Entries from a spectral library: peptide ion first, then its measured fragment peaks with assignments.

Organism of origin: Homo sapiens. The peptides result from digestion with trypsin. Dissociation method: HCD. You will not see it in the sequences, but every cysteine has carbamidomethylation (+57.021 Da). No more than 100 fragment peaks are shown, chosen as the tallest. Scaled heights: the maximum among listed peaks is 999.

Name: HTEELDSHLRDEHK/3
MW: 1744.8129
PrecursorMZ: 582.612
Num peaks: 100
129.103 247 y1-18
130.086 114 y1-17
138.066 28
142.110 88
147.113 260 y1
156.076 52
170.105 84
173.128 406
175.119 49
195.088 47
201.123 102
211.119 25 a2
239.114 254 b2
246.123 55
266.161 43 y2-18
267.107 20 int EH
272.171 137
274.117 23
284.172 131 y2
287.170 29
295.598 21
355.124 49
377.200 23
395.204 52 y3-18
398.688 25
413.214 86 y3
497.202 25 b4
502.256 52 y8-18^2
502.758 56 y8-18^2 iso1
511.263 234 y8^2
511.900 28
512.249 25
514.254 130
516.295 48
518.573 54
518.740 23
524.285 21
530.250 25
533.906 58
534.245 72
539.916 63
543.244 61
546.233 51
547.229 20
551.757 132
554.564 22
560.269 26 y9-17^2
561.940 20
562.253 60
563.239 29
570.249 20
570.606 288
570.939 338
571.283 175
571.722 25
573.265 50
573.768 62
574.753 50
575.249 110
576.608 999 precursor-18^3
609.309 20
625.319 27 y10^2
658.305 83 b11-18^2
663.283 21
667.313 127 b11^2
672.304 24
690.330 51
707.297 86 b6-18
717.835 24
718.337 37
722.831 111 b12-18^2
725.308 113 b6
727.308 61
727.822 20
731.830 205 b12^2
735.811 21
736.325 20
740.842 43
745.359 84 y12-18^2
745.849 59 y12-17^2
750.788 44
751.386 52
754.362 197 y12^2
756.792 19
765.792 20
778.354 24
786.362 79
791.355 69 b13-18^2
791.858 79 b13-18^2 iso1
795.877 79 y13-18^2
796.378 125 y13-17^2
797.421 21 y6
800.362 213 b13^2
804.883 329 y13^2
809.364 150
809.869 195
838.417 25
921.428 28
925.441 47
1463.671 20
P(correct): 0.98